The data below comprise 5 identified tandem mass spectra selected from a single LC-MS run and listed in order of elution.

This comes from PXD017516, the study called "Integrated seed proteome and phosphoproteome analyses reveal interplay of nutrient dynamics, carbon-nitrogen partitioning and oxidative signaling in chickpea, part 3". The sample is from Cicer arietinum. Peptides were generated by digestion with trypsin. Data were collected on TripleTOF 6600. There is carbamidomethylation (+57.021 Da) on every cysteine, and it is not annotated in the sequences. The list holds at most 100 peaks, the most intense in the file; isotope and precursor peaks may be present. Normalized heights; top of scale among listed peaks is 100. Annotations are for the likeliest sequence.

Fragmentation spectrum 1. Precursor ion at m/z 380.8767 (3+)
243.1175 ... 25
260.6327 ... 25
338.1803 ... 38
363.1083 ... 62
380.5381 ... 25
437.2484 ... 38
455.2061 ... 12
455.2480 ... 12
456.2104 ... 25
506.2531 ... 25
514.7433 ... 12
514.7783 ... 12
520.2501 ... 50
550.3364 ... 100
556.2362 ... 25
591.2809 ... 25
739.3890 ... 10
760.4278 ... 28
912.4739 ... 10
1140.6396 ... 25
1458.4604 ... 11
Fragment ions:
m/z 260.6327: y(4)^2
m/z 338.1803: b(3)
m/z 437.2484: b(4)
m/z 520.2501: y(4)
m/z 550.3364: b(5)
m/z 591.2809: y(5)
Leading candidate: THVVLACVNK
Chance of being right: 90%
Other possibilities: none
Backbone bonds with an ion: 4 of 9
Protein match: Proteasome subunit alpha type (LOC101490607, A0A1S2Y687)
Position in protein: 42-51
Order not fixed by the main ion series: T1-V3, C7-K10

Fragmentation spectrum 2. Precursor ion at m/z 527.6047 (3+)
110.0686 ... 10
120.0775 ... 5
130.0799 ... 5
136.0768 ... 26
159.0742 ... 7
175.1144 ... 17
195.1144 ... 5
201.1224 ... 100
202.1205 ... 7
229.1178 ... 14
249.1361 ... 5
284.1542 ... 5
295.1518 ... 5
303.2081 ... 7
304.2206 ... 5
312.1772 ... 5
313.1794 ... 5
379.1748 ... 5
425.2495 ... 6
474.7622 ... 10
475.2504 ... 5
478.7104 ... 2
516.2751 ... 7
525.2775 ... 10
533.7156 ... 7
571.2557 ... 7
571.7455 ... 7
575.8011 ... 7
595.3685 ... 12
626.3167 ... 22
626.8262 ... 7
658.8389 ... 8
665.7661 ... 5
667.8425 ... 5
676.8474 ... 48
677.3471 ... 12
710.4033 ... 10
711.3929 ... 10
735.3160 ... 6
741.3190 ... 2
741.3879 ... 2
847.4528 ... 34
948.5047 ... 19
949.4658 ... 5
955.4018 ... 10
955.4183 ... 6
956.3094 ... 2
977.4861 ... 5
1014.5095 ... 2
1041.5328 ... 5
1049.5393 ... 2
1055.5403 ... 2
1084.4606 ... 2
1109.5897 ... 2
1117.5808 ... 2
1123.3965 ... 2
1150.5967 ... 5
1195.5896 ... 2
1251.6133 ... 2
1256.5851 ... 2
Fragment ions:
m/z 110.0686: imm. H
m/z 201.1224: a(2)
m/z 229.1178: b(2)
m/z 295.1518: y(2)-NH3
m/z 312.1772: y(2)
m/z 516.2751: y(9)-H2O^2
m/z 525.2775: y(9)^2
m/z 575.8011: y(10)^2
m/z 595.3685: y(5)
m/z 626.3167: y(11)^2
m/z 667.8425: y(12)-H2O^2
m/z 676.8474: y(12)^2
m/z 677.3471: y(12)^2 isotope
m/z 710.4033: y(6)
m/z 847.4528: y(7)
m/z 948.5047: y(8)
m/z 1049.5393: y(9)
m/z 1150.5967: y(10)
m/z 1251.6133: b(12)-H2O
Leading candidate: DITTTTTHDGLIHR
Chance of being right: 99%
Other possibilities: none
Backbone bonds with an ion: 9 of 13
Protein match: Probable carboxylesterase 15 (LOC101490722, A0A1S2Y5K0)
Position in protein: 54-67
Order not fixed by the main ion series: D1-I2, G10-I12, H13-R14

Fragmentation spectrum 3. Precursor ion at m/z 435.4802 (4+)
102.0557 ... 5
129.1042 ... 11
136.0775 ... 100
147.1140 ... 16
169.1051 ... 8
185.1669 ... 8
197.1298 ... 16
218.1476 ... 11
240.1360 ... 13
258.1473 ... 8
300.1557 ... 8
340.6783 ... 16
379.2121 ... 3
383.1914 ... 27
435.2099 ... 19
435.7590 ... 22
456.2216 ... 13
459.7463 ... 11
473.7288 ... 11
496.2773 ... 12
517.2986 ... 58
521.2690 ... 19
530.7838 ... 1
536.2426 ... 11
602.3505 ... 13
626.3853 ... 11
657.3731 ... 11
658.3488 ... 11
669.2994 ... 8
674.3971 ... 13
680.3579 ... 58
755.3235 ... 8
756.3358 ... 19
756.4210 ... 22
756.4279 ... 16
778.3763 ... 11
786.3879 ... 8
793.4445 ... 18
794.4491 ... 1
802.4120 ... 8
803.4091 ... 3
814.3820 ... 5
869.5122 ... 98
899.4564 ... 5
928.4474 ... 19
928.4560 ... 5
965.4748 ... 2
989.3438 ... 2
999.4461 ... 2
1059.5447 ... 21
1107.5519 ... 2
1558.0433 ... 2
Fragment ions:
m/z 102.0557: a(1)
m/z 136.0775: imm. Y
m/z 147.1140: y(1)
m/z 218.1476: y(2)
m/z 240.1360: b(2)-H2O
m/z 258.1473: b(2)
m/z 300.1557: GEL internal
m/z 340.6783: y(6)^2
m/z 473.7288: b(8)^2
m/z 517.2986: y(5)
m/z 521.2690: b(9)-H2O^2
m/z 536.2426: b(4)
m/z 602.3505: y(11)^2
m/z 680.3579: y(6)
m/z 778.3763: b(6)
m/z 793.4445: y(7)
m/z 794.4491: y(7) isotope
m/z 928.4560: b(8)-H2O
m/z 1059.5447: b(9)
Leading candidate: EKYDKNPALYGELAK
Chance of being right: 99%
Other possibilities: none
Backbone bonds with an ion: 8 of 14
Protein match: Carbonic anhydrase (LOC101498889, A0A3Q7K750)
Position in protein: 139-153
Order not fixed by the main ion series: E1-K2, Y3-D4, K5-N6, P7-A8, G11-L13

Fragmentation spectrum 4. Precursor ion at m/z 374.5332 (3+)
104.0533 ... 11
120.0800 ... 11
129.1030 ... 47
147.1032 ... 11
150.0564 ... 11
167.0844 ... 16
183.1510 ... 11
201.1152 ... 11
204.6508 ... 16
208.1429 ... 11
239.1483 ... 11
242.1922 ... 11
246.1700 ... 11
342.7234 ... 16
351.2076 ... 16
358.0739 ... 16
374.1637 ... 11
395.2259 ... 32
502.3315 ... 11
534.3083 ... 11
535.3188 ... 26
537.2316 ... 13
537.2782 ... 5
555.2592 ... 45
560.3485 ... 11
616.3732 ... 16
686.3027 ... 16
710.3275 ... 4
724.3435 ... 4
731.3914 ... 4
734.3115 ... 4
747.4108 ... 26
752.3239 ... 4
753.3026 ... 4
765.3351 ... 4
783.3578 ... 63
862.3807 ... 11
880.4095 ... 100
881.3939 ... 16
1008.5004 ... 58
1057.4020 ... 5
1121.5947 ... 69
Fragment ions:
m/z 104.0533: imm. M
m/z 120.0800: imm. F
m/z 129.1030: y(1)-H2O
m/z 395.2259: y(3)
m/z 555.2592: y(4)
m/z 686.3027: y(5)
m/z 710.3275: b(6)-NH3
m/z 765.3351: y(6)-H2O
m/z 783.3578: y(6)
m/z 880.4095: y(7)
m/z 1008.5004: y(8)
Leading candidate: IKPPMCFTK
Chance of being right: 99%
Other possibilities: none
Backbone bonds with an ion: 6 of 8
Protein match: alanine--glyoxylate transaminase (LOC101493970, A0A1S2YFG5)
Position in protein: 458-466
Order not fixed by the main ion series: F7-K9

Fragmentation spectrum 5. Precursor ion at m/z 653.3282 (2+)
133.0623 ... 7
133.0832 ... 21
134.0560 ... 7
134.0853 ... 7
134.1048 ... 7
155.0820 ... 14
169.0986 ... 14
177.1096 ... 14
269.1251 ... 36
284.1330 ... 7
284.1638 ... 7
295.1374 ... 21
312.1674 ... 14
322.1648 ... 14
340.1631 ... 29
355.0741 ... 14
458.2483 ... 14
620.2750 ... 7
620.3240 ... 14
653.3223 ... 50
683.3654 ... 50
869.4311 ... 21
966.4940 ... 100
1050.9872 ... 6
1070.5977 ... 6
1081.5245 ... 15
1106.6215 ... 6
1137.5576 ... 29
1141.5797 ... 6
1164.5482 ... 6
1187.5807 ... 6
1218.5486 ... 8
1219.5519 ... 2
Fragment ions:
m/z 155.0820: PG internal
m/z 169.0986: b(2)
m/z 269.1251: PGN internal
m/z 312.1674: a(4)
m/z 340.1631: b(4)
m/z 458.2483: y(3)
m/z 683.3654: y(5)
m/z 869.4311: y(6)
m/z 966.4940: y(7)
m/z 1137.5576: y(9)
Leading candidate: APGNPWPQWPR
Chance of being right: 99%
Other possibilities: none
Backbone bonds with an ion: 5 of 10
Protein match: glutamate synthase (NADH) (LOC101509615, A0A1S3E5J5)
Position in protein: 2011-2021
Order not fixed by the main ion series: A1-P2, G3-N4, P7-Q8, W9-R11